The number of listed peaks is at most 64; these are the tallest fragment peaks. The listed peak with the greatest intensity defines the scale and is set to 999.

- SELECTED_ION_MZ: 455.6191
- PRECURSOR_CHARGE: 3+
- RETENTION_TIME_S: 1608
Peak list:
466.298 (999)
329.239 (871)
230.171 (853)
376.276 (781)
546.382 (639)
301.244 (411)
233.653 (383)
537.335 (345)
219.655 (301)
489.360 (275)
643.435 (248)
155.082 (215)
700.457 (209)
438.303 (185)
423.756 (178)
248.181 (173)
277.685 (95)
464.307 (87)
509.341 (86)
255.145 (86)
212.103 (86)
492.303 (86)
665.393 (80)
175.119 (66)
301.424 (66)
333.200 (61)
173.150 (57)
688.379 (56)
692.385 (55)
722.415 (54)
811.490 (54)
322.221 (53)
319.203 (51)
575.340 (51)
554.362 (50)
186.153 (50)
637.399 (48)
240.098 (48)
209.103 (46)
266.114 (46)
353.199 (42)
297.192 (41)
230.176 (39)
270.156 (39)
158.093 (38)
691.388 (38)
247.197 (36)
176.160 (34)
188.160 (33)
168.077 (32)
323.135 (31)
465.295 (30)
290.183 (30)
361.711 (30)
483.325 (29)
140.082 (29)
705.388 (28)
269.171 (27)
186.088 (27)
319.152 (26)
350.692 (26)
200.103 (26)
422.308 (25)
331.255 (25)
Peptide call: [+229.1629]-VHAQGPGLK[+229.1629] (prob. 0.99)
Formula: C56[13C]8H107N15[15N]2O15; Monoisotopic mass: 1363.8342 Da; Mass error: +1.0 ppm; Explained intensity: 77%; Backbone bonds with an ion: 8 of 8; Source protein: Filamin-B (Flnb, Q80X90); Species: Mus musculus; Stretches of unproven order: none
Ions assigned: 155.082: GP internal; 158.093: QG-CO internal; 186.088: QG internal; 200.103: AQ internal; 209.103: HA internal; 212.103: GPG internal; 230.171: intact tag; 233.653: b2++; 269.171: b3++; 301.244: a1; 322.221: y4++; 329.239: b1; 333.200: b4++; 353.199: b5-NH3++; 361.711: b5++; 376.276: y1; 438.303: a2; 466.298: b2; 489.360: y2; 509.341: a3; 537.335: b3; 546.382: y3; 637.399: a4; 643.435: y4; 665.393: b4; 700.457: y5; 705.388: b5-NH3; 722.415: b5; 811.490: y6-NH3

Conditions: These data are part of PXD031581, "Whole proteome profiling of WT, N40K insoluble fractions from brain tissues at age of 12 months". Sample origin: Mus musculus. The protease here was trypsin. Tandem mass spectra were obtained on Q Exactive HF by means of HCD fragmentation.